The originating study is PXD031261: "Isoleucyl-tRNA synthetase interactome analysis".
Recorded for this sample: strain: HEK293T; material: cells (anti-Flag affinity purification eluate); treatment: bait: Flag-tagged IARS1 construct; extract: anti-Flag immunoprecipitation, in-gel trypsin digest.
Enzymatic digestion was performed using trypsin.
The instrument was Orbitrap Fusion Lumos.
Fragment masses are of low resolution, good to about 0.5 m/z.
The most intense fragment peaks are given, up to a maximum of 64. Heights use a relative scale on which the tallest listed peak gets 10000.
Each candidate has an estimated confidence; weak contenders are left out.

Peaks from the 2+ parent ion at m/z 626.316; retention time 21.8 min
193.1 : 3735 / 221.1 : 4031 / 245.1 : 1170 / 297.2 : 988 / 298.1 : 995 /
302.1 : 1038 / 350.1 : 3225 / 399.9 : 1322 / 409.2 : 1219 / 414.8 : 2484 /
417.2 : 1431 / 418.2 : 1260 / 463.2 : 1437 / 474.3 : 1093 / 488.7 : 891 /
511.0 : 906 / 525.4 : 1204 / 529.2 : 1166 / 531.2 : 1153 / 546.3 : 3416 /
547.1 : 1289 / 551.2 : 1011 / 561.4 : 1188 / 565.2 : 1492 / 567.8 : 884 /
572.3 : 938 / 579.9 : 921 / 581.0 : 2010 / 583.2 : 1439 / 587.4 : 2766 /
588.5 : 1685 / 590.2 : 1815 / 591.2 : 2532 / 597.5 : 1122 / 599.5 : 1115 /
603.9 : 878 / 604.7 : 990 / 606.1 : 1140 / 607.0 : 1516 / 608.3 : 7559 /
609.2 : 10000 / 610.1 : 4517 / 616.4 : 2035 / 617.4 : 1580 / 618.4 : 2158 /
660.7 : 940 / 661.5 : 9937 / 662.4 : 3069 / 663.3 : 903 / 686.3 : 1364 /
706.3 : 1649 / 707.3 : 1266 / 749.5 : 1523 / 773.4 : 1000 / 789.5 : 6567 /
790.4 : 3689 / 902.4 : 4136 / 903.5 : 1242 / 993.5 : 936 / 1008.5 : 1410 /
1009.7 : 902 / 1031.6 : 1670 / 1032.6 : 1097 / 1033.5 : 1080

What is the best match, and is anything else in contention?
1) GYELKDEIER, 99%

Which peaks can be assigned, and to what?
193.1,a2+
221.1,b2+
350.1,b3+
417.2,y3+
463.2,b4+
529.2,y4-NH3+
546.3,y4+
547.1,y4+ isotope
591.2,b5+
661.5,y5+
662.4,y5+ isotope
706.3,b6+
789.5,y6+
790.4,y6+ isotope
902.4,y7+
903.5,y7+ isotope
1031.6,y8+
1032.6,y8+ isotope

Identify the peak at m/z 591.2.
Identity of m/z 591.2: b5+ - the first 5 residues (GYELK), charge 1+.

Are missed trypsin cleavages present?
Yes, 1; the enzyme did not cut after K5.

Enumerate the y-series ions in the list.
y3, y4, y5, y6, y7 and y8.